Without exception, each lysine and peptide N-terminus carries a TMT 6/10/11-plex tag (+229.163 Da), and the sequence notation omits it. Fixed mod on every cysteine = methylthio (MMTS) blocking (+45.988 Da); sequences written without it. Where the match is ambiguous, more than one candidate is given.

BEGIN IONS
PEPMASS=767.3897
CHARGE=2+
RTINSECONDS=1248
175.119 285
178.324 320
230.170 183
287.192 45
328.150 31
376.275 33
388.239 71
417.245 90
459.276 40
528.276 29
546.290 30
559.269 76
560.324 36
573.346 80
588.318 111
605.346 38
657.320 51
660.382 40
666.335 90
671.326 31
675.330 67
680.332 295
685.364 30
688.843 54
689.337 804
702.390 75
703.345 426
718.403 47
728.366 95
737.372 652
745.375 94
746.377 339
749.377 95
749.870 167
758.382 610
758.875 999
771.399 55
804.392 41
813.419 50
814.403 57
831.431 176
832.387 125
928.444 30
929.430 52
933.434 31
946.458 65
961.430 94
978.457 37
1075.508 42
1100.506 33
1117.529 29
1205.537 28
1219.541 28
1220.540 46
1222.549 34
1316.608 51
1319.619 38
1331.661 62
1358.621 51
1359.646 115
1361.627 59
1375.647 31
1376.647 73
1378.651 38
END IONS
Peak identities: 175.12 y1 | 230.17 intact tag | 287.19 b1 | 388.24 b2 | 417.25 y3 | 459.28 b3 | 528.28 internal EERL | 559.27 b8++ | 560.32 a4 | 573.35 y4 | 588.32 b4 | 671.33 b10-H2O++ | 680.33 b10++ | 685.36 y5-NH3 | 702.39 y5 | 703.35 b5 | 758.38 precursor-H2O++ | 758.88 precursor-NH3++ | 804.39 a6 | 813.42 y6-H2O | 814.40 y6-NH3 | 831.43 y6 | 832.39 b6 | 928.44 y7-H2O | 929.43 y7-NH3 | 933.43 a7 | 946.46 y7 | 961.43 b7 | 1075.51 y8 | 1100.51 b8-NH3 | 1117.53 b8 | 1331.66 a10 | 1359.65 b10
Candidate peptides:
  GTAEDEERLER [99%]
PTMs: only the fixed ones; Chemical formula: C59[13C]4H105N18[15N]O25; Monoisotopic mass: 1532.7634 Da; Mass error: +1.0 ppm; Share of listed intensity explained: 56%; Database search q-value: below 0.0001

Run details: The analysed material came from Mus musculus. The sample: strain: C57BL/6J; material: quadriceps muscle; extract: TiO2 phosphopeptide enrichment (acetyl-lysine flow-through); sex: male; mixed groups: young, aged, aged + Corylin, pooled reference. Proteolysis: trypsin. Run on Orbitrap Fusion Lumos.